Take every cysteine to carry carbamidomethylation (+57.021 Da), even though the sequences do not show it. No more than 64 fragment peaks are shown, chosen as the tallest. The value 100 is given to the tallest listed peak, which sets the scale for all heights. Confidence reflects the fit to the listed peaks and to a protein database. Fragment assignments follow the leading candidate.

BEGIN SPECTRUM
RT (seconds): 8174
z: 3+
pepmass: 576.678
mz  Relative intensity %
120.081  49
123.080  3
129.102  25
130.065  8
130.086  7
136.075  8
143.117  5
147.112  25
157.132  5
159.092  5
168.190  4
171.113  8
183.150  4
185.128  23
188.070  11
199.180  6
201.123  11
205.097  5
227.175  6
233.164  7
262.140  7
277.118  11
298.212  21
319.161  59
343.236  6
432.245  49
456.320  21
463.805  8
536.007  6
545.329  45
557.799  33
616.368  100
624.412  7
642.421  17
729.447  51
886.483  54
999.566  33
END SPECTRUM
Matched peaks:
- y1, 147.112
- y2, 262.140
- y3, 319.161
- y4, 432.245
- y5, 545.329
- y6, 616.368
- y7, 729.447
- b3, 343.236
- b4, 456.320
- b6, 642.421
- b8, 886.483
- b9, 999.566
- y1-H2O, 129.102
- y1-NH3, 130.086
- b6-H2O, 624.412
- internal-IG-CO, 143.117
- internal-IA-CO, 157.132
- internal-IG, 171.113
- internal-IA, 185.128
- internal-IL-CO, 199.180
- internal-LS, 201.123
- internal-IL, 227.175
- internal-IIA, 298.212
Ranking:
  KTILSVEDIIALIGDK	0.99
PTMs: none
Elemental formula: C78H138N18O25
Theoretical neutral mass: 1727.0081 Da
Explained intensity: 78%
Neutral mass: 1727.012 Da

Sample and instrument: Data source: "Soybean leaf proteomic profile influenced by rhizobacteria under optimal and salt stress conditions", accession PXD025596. Species: Glycine max. Leaf protein extracted with a plant total protein kit after methanol/acetone washes, tryptic digestion, shotgun LC-MS/MS on Orbitrap, Mascot search against soybean RefSeq. Sample conditions: material: leaf; setting: growth chamber, vermiculite; time: 28 days after planting. Enzyme used for proteolysis: trypsin. Note that the instrument was Q Exactive HF.